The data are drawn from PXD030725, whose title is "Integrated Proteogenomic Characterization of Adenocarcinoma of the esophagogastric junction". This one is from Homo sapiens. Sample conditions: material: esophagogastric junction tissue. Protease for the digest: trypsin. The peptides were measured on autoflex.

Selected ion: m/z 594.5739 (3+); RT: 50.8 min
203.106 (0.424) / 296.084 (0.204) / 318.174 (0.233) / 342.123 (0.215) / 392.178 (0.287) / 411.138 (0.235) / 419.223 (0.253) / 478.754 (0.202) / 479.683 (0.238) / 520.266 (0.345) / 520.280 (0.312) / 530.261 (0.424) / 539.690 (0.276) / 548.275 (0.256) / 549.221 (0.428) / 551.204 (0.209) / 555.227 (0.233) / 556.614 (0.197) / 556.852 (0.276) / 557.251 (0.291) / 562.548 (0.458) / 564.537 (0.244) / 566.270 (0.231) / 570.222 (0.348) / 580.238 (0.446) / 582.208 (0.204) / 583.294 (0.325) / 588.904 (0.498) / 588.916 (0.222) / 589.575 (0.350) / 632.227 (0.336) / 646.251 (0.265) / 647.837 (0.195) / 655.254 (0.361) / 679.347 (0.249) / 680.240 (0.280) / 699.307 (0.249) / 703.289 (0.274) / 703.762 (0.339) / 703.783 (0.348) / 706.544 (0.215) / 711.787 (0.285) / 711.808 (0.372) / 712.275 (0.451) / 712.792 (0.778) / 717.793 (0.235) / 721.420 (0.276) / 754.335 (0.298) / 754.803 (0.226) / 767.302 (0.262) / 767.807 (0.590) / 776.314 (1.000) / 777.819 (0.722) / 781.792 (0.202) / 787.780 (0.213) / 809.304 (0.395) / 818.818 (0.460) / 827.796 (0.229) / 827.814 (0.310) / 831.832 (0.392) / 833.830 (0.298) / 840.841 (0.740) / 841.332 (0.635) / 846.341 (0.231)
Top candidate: TEEIFYYYDTNTGK, carrying a calcium ion in place of two protons (+37.947 Da) at an undetermined site, unlikely, 35%
Peak assignments:
203.106 (0.424) a2 / 296.084 (0.204) ? / 318.174 (0.233) ? / 342.123 (0.215) b3-H2O / 392.178 (0.287) ? / 411.138 (0.235) ? / 419.223 (0.253) y4 / 478.754 (0.202) ? / 479.683 (0.238) ? / 520.266 (0.345) y5 / 520.280 (0.312) ? / 530.261 (0.424) ? / 539.690 (0.276) ? / 548.275 (0.256) ? / 549.221 (0.428) ? / 551.204 (0.209) ? / 555.227 (0.233) ? / 556.614 (0.197) ? / 556.852 (0.276) ? / 557.251 (0.291) ? / 562.548 (0.458) ? / 564.537 (0.244) ? / 566.270 (0.231) ? / 570.222 (0.348) ? / 580.238 (0.446) ? / 582.208 (0.204) ? / 583.294 (0.325) ? / 588.904 (0.498) prec-NH3^3+ / 588.916 (0.222) ? / 589.575 (0.350) ? / 632.227 (0.336) ? / 646.251 (0.265) y10-H2O^2+ / 647.837 (0.195) ? / 655.254 (0.361) y10^2+ / 679.347 (0.249) ? / 680.240 (0.280) ? / 699.307 (0.249) ? / 703.289 (0.274) y11-NH3^2+ / 703.762 (0.339) ? / 703.783 (0.348) ? / 706.544 (0.215) ? / 711.787 (0.285) ? / 711.808 (0.372) y11^2+ / 712.275 (0.451) ? / 712.792 (0.778) ? / 717.793 (0.235) ? / 721.420 (0.276) ? / 754.335 (0.298) ? / 754.803 (0.226) ? / 767.302 (0.262) y12-H2O^2+ / 767.807 (0.590) y12-NH3^2+ / 776.314 (1.000) y12^2+ / 777.819 (0.722) ? / 781.792 (0.202) ? / 787.780 (0.213) ? / 809.304 (0.395) ? / 818.818 (0.460) ? / 827.796 (0.229) ? / 827.814 (0.310) ? / 831.832 (0.392) y13-H2O^2+ / 833.830 (0.298) ? / 840.841 (0.740) y13^2+ / 841.332 (0.635) ? / 846.341 (0.231) ?